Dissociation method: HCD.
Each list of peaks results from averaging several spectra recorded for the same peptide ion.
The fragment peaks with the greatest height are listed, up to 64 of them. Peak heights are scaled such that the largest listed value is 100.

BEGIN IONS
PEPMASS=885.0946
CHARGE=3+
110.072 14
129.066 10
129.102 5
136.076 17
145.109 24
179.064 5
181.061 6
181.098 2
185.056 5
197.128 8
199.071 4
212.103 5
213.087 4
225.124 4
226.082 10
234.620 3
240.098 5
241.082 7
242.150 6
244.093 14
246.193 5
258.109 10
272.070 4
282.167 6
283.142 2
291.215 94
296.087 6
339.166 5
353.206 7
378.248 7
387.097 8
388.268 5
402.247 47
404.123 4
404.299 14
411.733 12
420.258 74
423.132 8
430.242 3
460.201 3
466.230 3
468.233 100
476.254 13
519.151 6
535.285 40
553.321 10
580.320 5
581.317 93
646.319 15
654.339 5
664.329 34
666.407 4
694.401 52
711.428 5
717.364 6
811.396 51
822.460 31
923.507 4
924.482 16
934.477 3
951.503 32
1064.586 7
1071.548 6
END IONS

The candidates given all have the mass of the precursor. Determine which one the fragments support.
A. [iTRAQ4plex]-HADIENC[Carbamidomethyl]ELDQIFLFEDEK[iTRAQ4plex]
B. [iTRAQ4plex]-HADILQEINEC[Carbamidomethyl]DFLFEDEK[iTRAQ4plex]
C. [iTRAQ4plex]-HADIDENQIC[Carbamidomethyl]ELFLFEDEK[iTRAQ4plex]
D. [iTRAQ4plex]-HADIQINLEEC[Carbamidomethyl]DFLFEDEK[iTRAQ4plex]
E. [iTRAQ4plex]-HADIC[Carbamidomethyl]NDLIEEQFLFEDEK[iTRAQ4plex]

The answer is B. How many b and y ions does each candidate match? 12 for A, 19 for B, 12 for C, 15 for D and 12 for E.

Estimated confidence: almost certain
Marked peaks: y1+ = 291.215 | y2+ = 420.258 | y3+ = 535.285 | y4+ = 664.329 | y5+ = 811.396 | y6+ = 924.482 | y7+ = 1071.548 | b1+ = 282.167 | b2+ = 353.206 | b3+ = 468.233 | b3++ = 234.620 | b4+ = 581.317 | b5+ = 694.401 | b6+ = 822.460 | b6++ = 411.733 | b7+ = 951.503 | b7++ = 476.254 | b8+ = 1064.586 | b10++ = 654.339 | y2-H2O+ = 402.247 | y4-H2O+ = 646.319 | b7-NH3+ = 934.477 | a4+ = 553.321 | a5+ = 666.407 | a7+ = 923.507 | internal NE-H2O = 226.082 | internal QE-H2O = 240.098 | internal LQ = 242.150 | internal NE = 244.093 | internal QE = 258.109 | internal NEC[Carbamidomethyl] = 404.123 | internal C[Carbamidomethyl]DF = 423.132 | internal NEC[Carbamidomethyl]D = 519.151 | immonium H = 110.072 | whole tag = 145.109